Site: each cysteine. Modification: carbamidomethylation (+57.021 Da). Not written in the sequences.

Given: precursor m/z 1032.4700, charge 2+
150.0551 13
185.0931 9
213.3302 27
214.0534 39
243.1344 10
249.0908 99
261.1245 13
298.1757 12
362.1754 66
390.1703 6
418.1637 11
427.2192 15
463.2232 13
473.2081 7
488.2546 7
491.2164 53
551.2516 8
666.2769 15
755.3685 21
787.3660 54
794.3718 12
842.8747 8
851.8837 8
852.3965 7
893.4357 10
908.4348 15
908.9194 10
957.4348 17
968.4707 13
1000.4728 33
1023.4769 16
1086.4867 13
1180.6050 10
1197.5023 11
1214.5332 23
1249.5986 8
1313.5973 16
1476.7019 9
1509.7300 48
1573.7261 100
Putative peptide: TM(ox)LEPYVQEYKDQM(ox)EK 0.99
PTMs: oxidation on M2 and oxidation on M14 | Formula: C89H138N20O32S2 | Calculated monoisotopic mass: 2062.9227 Da | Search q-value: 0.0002 | From protein: Apolipoprotein A-Ib (apoa1b, A0A0R4IKF0) | Residues: 199-214 | Organism: Danio rerio | Observed mass: 2062.925 Da | Order not fixed by the main ion series: T1-M2, P5-Y6, Q13-K16
Ion assignments: 1573.7261 (y12), 249.0908 (b2), 362.1754 (b3), 787.3660 (y12²⁺), 491.2164 (b4), 1509.7300 (y12-CH4SO), 1000.4728 (p-CH4SO²⁺), 1214.5332 (y9), 755.3685 (y12-CH4SO²⁺), 957.4348 (y7), 1313.5973 (y10), 1023.4769 (p-H2O²⁺), 427.2192 (b4-CH4SO), 908.4348 (y14²⁺), 666.2769 (y5), 261.1245 (internal M(ox)L), 463.2232 (a4), 1086.4867 (y8), 298.1757 (b3-CH4SO), 794.3718 (y6), 1197.5023 (y9-NH3), 893.4357 (y7-CH4SO), 243.1344 (internal LE), 185.0931 (b2-CH4SO), 551.2516 (y4), 851.8837 (y13²⁺), 842.8747 (y13-H2O²⁺), 473.2081 (b4-H2O), 488.2546 (internal PYVQ), 390.1703 (internal M(ox)LE)

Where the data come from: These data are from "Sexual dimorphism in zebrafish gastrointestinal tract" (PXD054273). The sample is from Danio rerio. Sample conditions: material: gastrointestinal tract. The protease here was trypsin. Spectra were recorded on Q Exactive HF using HCD fragmentation.